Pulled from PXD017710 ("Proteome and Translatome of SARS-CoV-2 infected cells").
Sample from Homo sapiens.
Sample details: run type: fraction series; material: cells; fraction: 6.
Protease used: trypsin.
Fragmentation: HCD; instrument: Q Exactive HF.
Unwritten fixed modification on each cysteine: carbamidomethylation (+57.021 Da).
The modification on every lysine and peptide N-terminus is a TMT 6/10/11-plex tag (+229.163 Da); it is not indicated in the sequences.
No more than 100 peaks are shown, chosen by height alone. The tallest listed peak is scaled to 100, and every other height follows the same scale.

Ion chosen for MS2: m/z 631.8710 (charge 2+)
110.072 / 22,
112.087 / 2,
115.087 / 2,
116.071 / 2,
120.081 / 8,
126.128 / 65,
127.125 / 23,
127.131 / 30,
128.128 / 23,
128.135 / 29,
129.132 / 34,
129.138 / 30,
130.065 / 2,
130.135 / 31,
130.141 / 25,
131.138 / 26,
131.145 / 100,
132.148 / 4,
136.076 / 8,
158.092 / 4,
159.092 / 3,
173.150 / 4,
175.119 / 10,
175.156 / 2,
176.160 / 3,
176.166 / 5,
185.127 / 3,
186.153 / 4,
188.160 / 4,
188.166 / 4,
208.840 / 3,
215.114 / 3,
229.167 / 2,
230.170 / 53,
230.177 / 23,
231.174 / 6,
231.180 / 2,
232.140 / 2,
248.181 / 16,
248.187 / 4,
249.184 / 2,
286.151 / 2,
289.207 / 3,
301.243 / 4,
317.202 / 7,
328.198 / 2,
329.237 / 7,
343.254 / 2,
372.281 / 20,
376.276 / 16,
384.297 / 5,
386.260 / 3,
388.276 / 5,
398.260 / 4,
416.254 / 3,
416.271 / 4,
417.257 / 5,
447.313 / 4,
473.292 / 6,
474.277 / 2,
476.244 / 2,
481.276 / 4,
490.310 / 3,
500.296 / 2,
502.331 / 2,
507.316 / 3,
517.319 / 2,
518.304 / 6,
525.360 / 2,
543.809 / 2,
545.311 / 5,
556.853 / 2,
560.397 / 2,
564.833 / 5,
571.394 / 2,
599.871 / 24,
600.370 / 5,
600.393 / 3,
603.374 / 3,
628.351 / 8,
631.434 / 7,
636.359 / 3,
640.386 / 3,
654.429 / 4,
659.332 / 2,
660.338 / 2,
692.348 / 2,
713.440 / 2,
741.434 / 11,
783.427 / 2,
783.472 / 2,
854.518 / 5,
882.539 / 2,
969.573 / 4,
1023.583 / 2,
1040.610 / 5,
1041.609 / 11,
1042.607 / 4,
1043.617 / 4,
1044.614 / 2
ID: SVEM(+15.99)LILGR
Match probability: 90%
Elemental formula: C52[13C]4H100N13[15N]O16S
Calculated monoisotopic mass: 1261.7267 Da
Mass error: +0.6 ppm
Cleavages seen: 6 of 8
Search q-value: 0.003
Assigned peaks: [(175.12, "y1"), (232.14, "y2"), (571.39, "y5"), (317.20, "b1"), (416.27, "b2"), (545.31, "b3"), (692.35, "b4"), (158.09, "y1-NH3"), (215.11, "y2-NH3"), (328.20, "y3-NH3"), (654.43, "y6-CH4SO"), (783.47, "y7-CH4SO"), (882.54, "y8-CH4SO"), (398.26, "b2-H2O"), (628.35, "b4-CH4SO"), (741.43, "b5-CH4SO"), (854.52, "b6-CH4SO"), (289.21, "a1"), (388.28, "a2"), (517.32, "a3"), (599.87, "precursor-CH4SO++"), (112.09, "imm R-NH3"), (230.17, "intact tag"), (126.13, "tag reporter"), (127.13, "tag reporter"), (127.13, "tag reporter"), (128.13, "tag reporter"), (128.14, "tag reporter"), (129.13, "tag reporter"), (129.14, "tag reporter"), (130.14, "tag reporter"), (130.14, "tag reporter"), (131.14, "tag reporter"), (131.15, "tag reporter"), (132.15, "tag reporter M+1"), (231.17, "intact tag M+1"), (600.37, "precursor-CH4SO++ M+1")]